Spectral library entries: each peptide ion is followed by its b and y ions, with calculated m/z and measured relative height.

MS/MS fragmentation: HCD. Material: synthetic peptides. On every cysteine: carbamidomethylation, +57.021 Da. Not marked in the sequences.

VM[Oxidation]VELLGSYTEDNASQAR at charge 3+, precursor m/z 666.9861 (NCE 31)
175.119:916 y1
187.611:15 y3++
246.156:204 y2
247.111:662 b2
346.180:101 b3
381.180:20 y7++
461.247:997 y4
475.222:357 b4
532.284:309 y5
588.306:288 b5
646.327:372 y6
701.390:268 b6
758.412:164 b7
761.354:999 y7
845.444:279 b8
890.396:490 y8
991.444:585 y9
1154.507:61 y10

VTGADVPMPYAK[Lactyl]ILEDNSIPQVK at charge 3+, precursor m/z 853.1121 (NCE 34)
147.113:101 y1
201.123:100 b2
246.181:100 y2
258.145:34 b3
329.182:36 b4
374.240:27 y3
444.209:156 b5
471.293:999 y4
543.277:104 b6
584.377:44 y5
640.330:18 b7
671.409:27 y6
771.371:68 b8
785.452:56 y7
845.457:19 y14++
900.479:82 y8
1029.521:166 y9
1031.487:43 b10
1102.524:49 b11
1142.605:172 y10
1255.689:80 y11
1302.640:53 b12
1455.805:22 y12

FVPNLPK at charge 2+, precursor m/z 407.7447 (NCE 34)
147.113:196 y1
244.166:999 y2
247.144:98 b2
284.676:171 y5++
344.197:10 b3
357.250:254 y3
471.293:129 y4
568.345:803 y5
667.414:19 y6

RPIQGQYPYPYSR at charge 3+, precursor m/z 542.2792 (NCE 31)
175.119:363 y1
184.126:24 b3++
248.156:104 b4++
254.161:151 b2
261.637:71 y4++
276.666:64 b5++
340.696:59 b6++
343.169:5 y5++
367.245:123 b3
391.695:102 y6++
422.227:112 b7++
425.214:156 y3
470.754:52 b8++
495.304:179 b4
522.267:999 y4
552.285:10 b9++
552.325:166 b5
680.384:772 b6
685.330:237 y5
686.338:125 y11++
782.383:989 y6
843.447:281 b7
945.446:83 y7
1103.563:4 b9

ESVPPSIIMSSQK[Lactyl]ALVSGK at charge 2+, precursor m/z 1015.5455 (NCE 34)
147.113:258 y1
204.134:276 y2
217.082:112 b2
291.166:764 y3
390.235:254 y4
503.319:159 y5
574.356:231 y6
774.472:115 y7
857.974:977 y16++
1076.595:258 y10
1207.635:395 y11
1320.719:999 y12
1433.803:324 y13
1617.888:122 y15

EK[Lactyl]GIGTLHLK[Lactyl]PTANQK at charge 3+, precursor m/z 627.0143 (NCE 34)
147.113:287 y1
275.171:120 y2
330.166:176 b2
387.187:161 b3
389.214:158 y3
460.251:101 y4
554.809:379 y9++
561.299:138 y5
611.346:75 b10++
611.351:75 y10++
658.341:999 b6
658.352:999 y6
661.875:60 y11++
690.386:729 y12++
746.928:104 y13++
775.438:935 y14++
858.468:466 y7
971.552:361 y8
1108.611:265 y9
1221.684:55 b10
1221.695:55 y10